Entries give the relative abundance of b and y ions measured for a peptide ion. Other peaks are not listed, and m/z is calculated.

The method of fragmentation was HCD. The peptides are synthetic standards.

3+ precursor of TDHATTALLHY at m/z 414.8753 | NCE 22
182.081 → 8 "y1+"
216.616 → 1 "y3++"
217.082 → 2 "b2+"
263.616 → 6 "b5++"
273.158 → 26 "y4++"
308.676 → 11 "y5++"
314.140 → 6 "b6++"
319.140 → 48 "y2+"
349.659 → 5 "b7++"
354.141 → 6 "b3+"
359.200 → 6 "y6++"
406.201 → 2 "b8++"
425.178 → 13 "b4+"
432.224 → 75 "y3+"
513.772 → 2 "y9++"
526.226 → 26 "b5+"
531.272 → 2 "b10++"
545.308 → 100 "y4+"
571.285 → 9 "y10++"
616.345 → 58 "y5+"
627.273 → 26 "b6+"
698.310 → 28 "b7+"
717.393 → 10 "y6+"
811.394 → 2 "b8+"
889.478 → 1 "y8+"
924.479 → 1 "b9+"

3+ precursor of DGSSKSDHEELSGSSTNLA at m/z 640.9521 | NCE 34
173.056 → 15 "b2+"
203.139 → 43 "y2+"
260.088 → 10 "b3+"
407.670 → 18 "b8++"
472.191 → 32 "b9++"
536.713 → 100 "b10++"
593.255 → 85 "b11++"
636.771 → 49 "b12++"
665.281 → 62 "b13++"
677.274 → 13 "b7+"
708.797 → 55 "b14++"
752.313 → 14 "b15++"
814.333 → 14 "b8+"
859.859 → 36 "b17++"
943.375 → 15 "b9+"
1072.418 → 15 "b10+"
1185.502 → 21 "b11+"

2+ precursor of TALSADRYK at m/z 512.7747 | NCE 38
147.113 → 30 "y1+"
173.092 → 68 "b2+"
370.190 → 11 "y6++"
426.732 → 14 "y7++"
466.277 → 17 "y3+"
652.341 → 34 "y5+"
739.373 → 100 "y6+"
852.457 → 59 "y7+"

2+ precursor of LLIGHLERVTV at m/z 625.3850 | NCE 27
110.071 → 4 "imm. H"
118.086 → 5 "y1+"
219.134 → 8 "y2+"
227.175 → 55 "b2+"
397.281 → 3 "b4+"
427.248 → 29 "y7++"
455.759 → 47 "y8++"
466.787 → 14 "b8++"
474.303 → 8 "y4+"
512.301 → 100 "y9++"
516.322 → 20 "b9++"
534.340 → 16 "b5+"
566.846 → 32 "b10++"
568.843 → 28 "y10++"
603.346 → 24 "y5+"
647.424 → 6 "b6+"
716.430 → 43 "y6+"
853.489 → 28 "y7+"
910.510 → 98 "y8+"
932.568 → 3 "b8+"
1023.595 → 55 "y9+"
1031.636 → 8 "b9+"

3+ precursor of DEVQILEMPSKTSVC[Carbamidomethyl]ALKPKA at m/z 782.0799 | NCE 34
218.150 → 12 "y2+"
245.077 → 100 "b2+"
315.203 → 56 "y3+"
344.145 → 30 "b3+"
443.298 → 12 "y4+"
472.204 → 22 "b4+"
556.382 → 4 "y5+"
585.288 → 10 "b5+"
601.850 → 2 "y11++"
627.419 → 4 "y6+"
693.892 → 28 "y13++"
759.413 → 22 "y14++"
823.934 → 9 "y15++"
827.415 → 2 "b7+"
880.476 → 20 "y16++"
886.518 → 3 "y8+"
937.018 → 12 "y17++"
1001.047 → 5 "y18++"
1074.598 → 6 "y10+"
1289.725 → 3 "y12+"
1386.777 → 7 "y13+"

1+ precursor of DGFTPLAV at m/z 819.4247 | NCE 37
173.056 → 19 "b2+"
189.123 → 62 "y2+"
302.207 → 40 "y3+"
320.124 → 78 "b3+"
399.260 → 100 "y4+"
421.172 → 60 "b4+"
500.308 → 16 "y5+"
518.225 → 19 "b5+"

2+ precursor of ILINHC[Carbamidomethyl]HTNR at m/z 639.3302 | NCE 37
175.119 → 30 "y1+"
227.175 → 93 "b2+"
412.683 → 36 "y6++"
469.704 → 48 "y7++"
526.246 → 31 "y8++"
527.268 → 50 "y4+"
687.299 → 65 "y5+"
824.358 → 46 "y6+"
938.401 → 100 "y7+"
1051.485 → 36 "y8+"

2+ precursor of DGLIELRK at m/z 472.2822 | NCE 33
147.113 → 3 "y1+"
173.056 → 9 "b2+"
273.174 → 1 "y4++"
286.140 → 33 "b3+"
303.214 → 5 "y2+"
329.716 → 15 "y5++"
386.258 → 8 "y6++"
399.224 → 5 "b4+"
399.229 → 5 "b7++"
414.769 → 13 "y7++"
416.298 → 32 "y3+"
545.341 → 89 "y4+"
658.425 → 100 "y5+"
771.509 → 7 "y6+"
797.452 → 2 "b7+"
828.530 → 2 "y7+"

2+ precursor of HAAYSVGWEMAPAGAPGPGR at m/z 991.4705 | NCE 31
209.103 → 84 "b2+"
280.140 → 26 "b3+"
443.204 → 21 "b4+"
483.267 → 35 "y5+"
530.236 → 21 "b5+"
629.304 → 15 "b6+"
682.363 → 9 "y8+"
686.326 → 10 "b7+"
779.416 → 65 "y9+"
850.453 → 23 "y10+"
872.405 → 10 "b8+"
981.493 → 31 "y11+"
1001.448 → 10 "b9+"
1110.536 → 31 "y12+"
1203.525 → 19 "b11+"
1296.615 → 25 "y13+"
1353.637 → 100 "y14+"
1452.705 → 23 "y15+"
1499.674 → 10 "b15+"
1539.737 → 42 "y16+"
1702.801 → 17 "y17+"
1773.838 → 36 "y18+"

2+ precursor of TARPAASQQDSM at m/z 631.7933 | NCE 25
150.058 → 42 "y1+"
173.092 → 11 "b2+"
237.090 → 79 "y2+"
284.664 → 2 "b6++"
328.180 → 3 "b7++"
329.193 → 85 "b3+"
352.117 → 19 "y3+"
392.209 → 14 "b8++"
426.246 → 2 "b4+"
456.238 → 30 "b9++"
480.176 → 27 "y4+"
497.283 → 31 "b5+"
513.752 → 52 "b10++"
545.751 → 5 "y10++"
557.268 → 95 "b11++"
568.320 → 81 "b6+"
608.234 → 6 "y5+"
655.352 → 41 "b7+"
695.266 → 11 "y6+"
766.304 → 6 "y7+"
783.411 → 100 "b8+"
911.469 → 76 "b9+"
934.393 → 34 "y9+"
1026.496 → 72 "b10+"
1090.495 → 10 "y10+"
1113.528 → 20 "b11+"

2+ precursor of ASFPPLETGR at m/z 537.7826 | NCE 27
159.076 → 1 "b2+"
175.119 → 1 "y1+"
232.140 → 1 "y2+"
306.145 → 1 "b3+"
333.188 → 1 "y3+"
336.687 → 5 "y6++"
385.214 → 100 "y7++"
403.198 → 1 "b4+"
458.748 → 8 "y8++"
462.231 → 1 "y4+"
575.315 → 1 "y5+"
613.334 → 1 "b6+"
672.367 → 19 "y6+"
742.377 → 1 "b7+"
769.420 → 28 "y7+"
916.489 → 2 "y8+"
1003.521 → 1 "y9+"

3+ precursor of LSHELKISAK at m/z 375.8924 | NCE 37
147.113 → 100 "y1+"
201.123 → 25 "b2+"
218.150 → 46 "y2+"
305.182 → 95 "y3+"
338.182 → 22 "b3+"
354.706 → 5 "b6++"
418.266 → 50 "y4+"
463.277 → 29 "y8++"
467.225 → 49 "b4+"
506.793 → 8 "y9++"
546.361 → 16 "y5+"
580.309 → 11 "b5+"
659.445 → 20 "y6+"
708.404 → 4 "b6+"
788.488 → 22 "y7+"

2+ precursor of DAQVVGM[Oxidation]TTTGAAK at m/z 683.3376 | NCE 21
147.113 → 4 "y1+"
187.071 → 5 "b2+"
218.150 → 8 "y2+"
289.187 → 2 "y3+"
315.130 → 37 "b3+"
346.208 → 5 "y4+"
414.198 → 60 "b4+"
447.256 → 4 "y5+"
476.742 → 1 "y10++"
513.267 → 45 "b5+"
526.276 → 3 "y11++"
548.304 → 4 "y6+"
570.288 → 5 "b6+"
590.306 → 20 "y12++"
625.824 → 1 "y13++"
649.352 → 7 "y7+"
717.324 → 4 "b7+"
796.387 → 9 "y8+"
818.371 → 2 "b8+"
853.408 → 100 "y9+"
919.419 → 1 "b9+"
952.477 → 73 "y10+"
1020.467 → 1 "b10+"
1051.545 → 26 "y11+"
1077.488 → 1 "b11+"
1148.525 → 5 "b12+"
1179.604 → 1 "y12+"
1219.562 → 3 "b13+"

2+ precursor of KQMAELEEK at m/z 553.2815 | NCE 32
147.113 → 34 "y1+"
257.161 → 10 "b2+"
276.155 → 41 "y2+"
388.201 → 8 "b3+"
405.198 → 10 "y3+"
480.229 → 17 "b8++"
518.282 → 21 "y4+"
588.281 → 8 "b5+"
647.325 → 14 "y5+"
701.365 → 8 "b6+"
718.362 → 30 "y6+"
830.408 → 20 "b7+"
849.402 → 100 "y7+"
959.450 → 28 "b8+"
977.461 → 63 "y8+"